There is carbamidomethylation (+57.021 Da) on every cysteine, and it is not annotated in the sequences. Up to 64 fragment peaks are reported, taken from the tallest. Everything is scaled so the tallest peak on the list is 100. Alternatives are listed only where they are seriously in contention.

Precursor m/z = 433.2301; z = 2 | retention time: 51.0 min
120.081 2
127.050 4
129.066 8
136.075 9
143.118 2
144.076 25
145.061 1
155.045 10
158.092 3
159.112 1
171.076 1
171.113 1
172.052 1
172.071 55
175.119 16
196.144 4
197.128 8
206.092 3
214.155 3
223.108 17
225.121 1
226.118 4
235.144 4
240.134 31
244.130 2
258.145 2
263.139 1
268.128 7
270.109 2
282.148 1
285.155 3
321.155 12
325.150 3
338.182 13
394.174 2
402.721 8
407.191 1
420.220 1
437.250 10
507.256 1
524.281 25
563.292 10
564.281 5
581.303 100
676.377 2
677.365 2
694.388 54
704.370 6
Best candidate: (carb)-QIGSVYR, probability 0.85; alternatively another sequence or form, probability 0.15
Elemental formula: C37H60N12O12; Protein match: Histidine-rich glycoprotein (HRG, P04196)
Assignments: 127.050 -> internal-GS-H2O, 136.075 -> imm(Y), 143.118 -> internal-IG-CO, 144.076 -> a1, 145.061 -> internal-GS, 158.092 -> y1-NH3, 171.113 -> internal-IG, 172.071 -> b1, 175.119 -> y1, 226.118 -> internal-GSV-H2O, 235.144 -> internal-VY-CO, 240.134 -> internal-IGS-H2O, 244.130 -> internal-GSV, 258.145 -> internal-IGS, 263.139 -> internal-VY, 268.128 -> b2-NH3, 282.148 -> y5-H2O++, 285.155 -> b2, 321.155 -> y2-NH3, 325.150 -> b3-NH3, 338.182 -> y2, 407.191 -> internal-GSVY, 420.220 -> y3-NH3, 437.250 -> y3, 507.256 -> y4-NH3, 524.281 -> y4, 563.292 -> y5-H2O, 564.281 -> y5-NH3, 581.303 -> y5, 676.377 -> y6-H2O, 677.365 -> y6-NH3, 694.388 -> y6

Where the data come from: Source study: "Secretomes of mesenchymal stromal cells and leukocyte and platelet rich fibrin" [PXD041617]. Organism(s): Homo sapiens. The sample: material: L-PRF conditioned medium; extract: conditioned medium, 3 kDa ultrafiltration. Digest: trypsin. Fragmentation was carried out by HCD, with LTQ Orbitrap Elite as the instrument.